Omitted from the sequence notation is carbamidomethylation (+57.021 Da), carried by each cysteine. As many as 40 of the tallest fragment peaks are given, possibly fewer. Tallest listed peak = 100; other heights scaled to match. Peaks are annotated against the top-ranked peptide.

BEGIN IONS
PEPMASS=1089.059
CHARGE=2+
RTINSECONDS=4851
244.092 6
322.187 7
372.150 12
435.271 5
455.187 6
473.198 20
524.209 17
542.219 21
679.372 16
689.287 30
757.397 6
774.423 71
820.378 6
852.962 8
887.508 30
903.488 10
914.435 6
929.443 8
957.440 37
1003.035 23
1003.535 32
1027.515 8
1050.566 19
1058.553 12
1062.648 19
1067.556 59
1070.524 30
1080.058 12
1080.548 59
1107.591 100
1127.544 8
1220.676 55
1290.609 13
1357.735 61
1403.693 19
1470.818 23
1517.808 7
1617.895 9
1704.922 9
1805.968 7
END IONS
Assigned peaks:
322.187 y2 +FR
435.271 y3 +L
774.423 y6 +PNQ
887.508 y7 +L
1050.566 y8 +Y
1107.591 y9 +G
1220.676 y10 +L
1357.735 y11 +H
679.372 y11^2
1470.818 y12 +L
1617.895 y13 +F
1704.922 y14 +S
852.962 y14^2
1805.968 y15 +T
903.488 y15^2
1003.035 y17^2 +AQ
244.092 b2 +[Carbamyl]-EA
372.150 b3 +Q
473.198 b4 +T
820.378 b7 +SFL
957.440 b8 +H
1070.524 b9 +L
1127.544 b10 +G
1290.609 b11 +Y
1403.693 b12 +L
757.397 y6-17
455.187 b4-18
542.219 b5-18
689.287 b6-18
929.443 a8
1080.058 precursor-18^2
1080.548 precursor-17^2
1003.535 y17^2 isotope
Best candidate: [Carbamyl]-EAQTSFLHLGYLPNQLFR, secure, 99%
Source protein: ATP-dependent RNA helicase DDX1 (DDX1, Q92499)
Protein positions: 721-738

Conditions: The biological material was derived from Homo sapiens. Sample details: strain: BT-474; material: cultured breast cancer cells; extract: full proteome, hydrophilic strong anion exchange fractionation; fraction: 11. Peptides were produced with trypsin as the protease. Peptides were fragmented with HCD.